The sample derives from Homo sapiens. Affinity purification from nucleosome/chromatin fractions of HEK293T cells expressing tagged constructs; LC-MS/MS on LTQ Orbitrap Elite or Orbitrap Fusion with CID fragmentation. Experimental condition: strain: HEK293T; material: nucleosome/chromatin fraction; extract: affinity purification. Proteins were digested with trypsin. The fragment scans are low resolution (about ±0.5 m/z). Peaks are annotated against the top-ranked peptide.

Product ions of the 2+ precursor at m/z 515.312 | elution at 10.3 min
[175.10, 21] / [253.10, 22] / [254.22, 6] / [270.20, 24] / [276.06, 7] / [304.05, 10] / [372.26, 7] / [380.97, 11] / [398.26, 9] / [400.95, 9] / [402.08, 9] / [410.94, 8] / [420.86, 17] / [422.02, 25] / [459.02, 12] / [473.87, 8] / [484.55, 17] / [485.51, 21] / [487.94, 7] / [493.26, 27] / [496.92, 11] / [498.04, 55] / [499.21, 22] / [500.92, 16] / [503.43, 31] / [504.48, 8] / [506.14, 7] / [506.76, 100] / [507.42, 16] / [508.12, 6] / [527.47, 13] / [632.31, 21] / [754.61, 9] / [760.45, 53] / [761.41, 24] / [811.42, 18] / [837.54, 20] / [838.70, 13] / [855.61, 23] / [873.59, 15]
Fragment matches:
  175.10 y1
  276.06 y2
  503.43 y4
  632.31 y5
  760.45 y6
  380.97 y6^2
  459.02 y7^2
  270.20 b2
  398.26 b3
  527.47 b4
  754.61 b6
  855.61 b7
  372.26 y3-NH3
  253.10 b2-NH3
  837.54 b7-H2O
  506.76 parent-H2O^2
  504.48 y4 13C
  761.41 y6 13C
  838.70 b7-H2O 13C
Candidate: IRKENLTR
Estimated confidence: 99%
Modified residues: none
Intensity explained: 56%
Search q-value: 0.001
Protein: Transcription elongation factor SPT6 (SUPT6H, Q7KZ85)
Residues: 408-415
Taxon: Homo sapiens